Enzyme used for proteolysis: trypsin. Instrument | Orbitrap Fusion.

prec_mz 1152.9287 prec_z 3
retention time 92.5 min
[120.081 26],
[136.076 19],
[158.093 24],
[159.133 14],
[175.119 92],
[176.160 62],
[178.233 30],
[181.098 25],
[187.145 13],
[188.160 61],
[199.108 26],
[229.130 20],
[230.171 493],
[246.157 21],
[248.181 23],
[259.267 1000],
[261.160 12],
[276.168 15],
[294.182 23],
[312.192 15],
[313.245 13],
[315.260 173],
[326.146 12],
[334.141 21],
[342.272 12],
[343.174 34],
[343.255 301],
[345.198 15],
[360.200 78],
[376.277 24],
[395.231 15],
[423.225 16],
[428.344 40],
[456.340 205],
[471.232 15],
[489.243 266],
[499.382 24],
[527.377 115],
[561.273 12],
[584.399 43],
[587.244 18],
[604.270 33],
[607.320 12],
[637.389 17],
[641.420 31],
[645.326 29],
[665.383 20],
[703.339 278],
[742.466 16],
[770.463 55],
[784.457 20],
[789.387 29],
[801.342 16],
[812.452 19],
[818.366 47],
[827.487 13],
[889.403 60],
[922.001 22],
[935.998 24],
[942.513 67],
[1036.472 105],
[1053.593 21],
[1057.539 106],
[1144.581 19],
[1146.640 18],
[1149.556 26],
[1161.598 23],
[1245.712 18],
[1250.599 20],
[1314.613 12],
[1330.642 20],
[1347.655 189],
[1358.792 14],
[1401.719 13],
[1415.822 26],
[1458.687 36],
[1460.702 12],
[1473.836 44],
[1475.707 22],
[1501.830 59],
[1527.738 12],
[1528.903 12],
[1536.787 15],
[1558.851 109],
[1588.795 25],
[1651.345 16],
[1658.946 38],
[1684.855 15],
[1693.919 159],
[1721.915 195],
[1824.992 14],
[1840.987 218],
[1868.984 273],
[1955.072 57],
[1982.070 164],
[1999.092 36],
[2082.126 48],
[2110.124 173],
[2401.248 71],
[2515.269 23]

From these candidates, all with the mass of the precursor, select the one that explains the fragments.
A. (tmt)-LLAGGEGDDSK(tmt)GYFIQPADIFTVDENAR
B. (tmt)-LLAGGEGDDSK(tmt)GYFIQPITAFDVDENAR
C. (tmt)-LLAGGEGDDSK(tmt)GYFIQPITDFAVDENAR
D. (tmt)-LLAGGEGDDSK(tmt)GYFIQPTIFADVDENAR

D. Matched fragment ions of the b and y series: 27 for A, 29 for B, 28 for C and 31 for D.

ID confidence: confident, 99%
Ions assigned: 175.12 = y1, 246.16 = y2, 360.20 = y3, 489.24 = y4, 604.27 = y5, 703.34 = y6, 818.37 = y7, 889.40 = y8, 1036.47 = y9, 1149.56 = y10, 1250.60 = y11, 1347.66 = y12, 1475.71 = y13, 1588.80 = y14, 2515.27 = y20, 343.26 = b1, 456.34 = b2, 527.38 = b3, 584.40 = b4, 641.42 = b5, 770.46 = b6, 827.49 = b7, 942.51 = b8, 1057.54 = b9, 1144.58 = b10, 1501.83 = b11, 1558.85 = b12, 1721.92 = b13, 1868.98 = b14, 1982.07 = b15, 2110.12 = b16, 158.09 = y1-NH3, 229.13 = y2-NH3, 343.17 = y3-NH3, 471.23 = y4-H2O, 587.24 = y5-NH3, 801.34 = y7-NH3, 1330.64 = y12-NH3, 1458.69 = y13-NH3, 315.26 = a1, 428.34 = a2, 499.38 = a3, 742.47 = a6, 1473.84 = a11, 1693.92 = a13, 1840.99 = a14, 2082.13 = a16, 181.10 = internal-PT-H2O, 199.11 = internal-PT, 261.16 = internal-FI, 294.18 = internal-PTI-H2O, 312.19 = internal-PTI, 334.14 = internal-FAD, 645.33 = internal-PTIFAD, 665.38 = internal-SK(tmt)GY, 120.08 = imm(F), 136.08 = imm(Y), 230.17 = tag ion